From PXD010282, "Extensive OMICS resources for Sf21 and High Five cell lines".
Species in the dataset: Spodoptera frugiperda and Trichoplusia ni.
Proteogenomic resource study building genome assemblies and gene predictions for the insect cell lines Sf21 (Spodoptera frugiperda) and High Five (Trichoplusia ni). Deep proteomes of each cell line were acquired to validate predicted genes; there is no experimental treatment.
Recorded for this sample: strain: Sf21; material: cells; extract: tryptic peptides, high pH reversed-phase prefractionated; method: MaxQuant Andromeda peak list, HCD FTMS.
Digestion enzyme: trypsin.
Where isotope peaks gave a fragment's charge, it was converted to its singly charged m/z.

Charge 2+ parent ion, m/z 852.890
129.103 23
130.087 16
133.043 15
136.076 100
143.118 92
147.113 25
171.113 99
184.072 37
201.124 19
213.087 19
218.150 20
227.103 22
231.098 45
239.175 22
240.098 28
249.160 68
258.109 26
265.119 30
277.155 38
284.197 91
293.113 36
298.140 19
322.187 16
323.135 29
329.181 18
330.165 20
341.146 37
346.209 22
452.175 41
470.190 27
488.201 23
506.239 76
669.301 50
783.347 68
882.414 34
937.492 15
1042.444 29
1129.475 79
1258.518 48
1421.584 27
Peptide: GILYESC[Carbamidomethyl]VNYC[Carbamidomethyl]QAK
Match confidence: almost certain
Runners-up: none found
Chemical formula: C73H113N19O24S2
Bond coverage: 12 of 13
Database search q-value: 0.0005
Residues whose order the peaks leave open: G1-I2
Peak annotations:
* 147.113 = y1
* 218.150 = y2
* 346.209 = y3
* 506.239 = y4
* 669.301 = y5
* 783.347 = y6
* 882.414 = y7
* 1042.444 = y8
* 1129.475 = y9
* 1258.518 = y10
* 1421.584 = y11
* 171.113 = b2
* 284.197 = b3
* 129.103 = y1-18
* 130.087 = y1-17
* 201.124 = y2-17
* 329.181 = y3-17
* 143.118 = a2
* 249.160 = internal LY-28
* 265.119 = internal YE-28
* 277.155 = internal LY
* 293.113 = internal YE
* 133.043 = Imm-C(cam)
* 136.076 = Imm-Y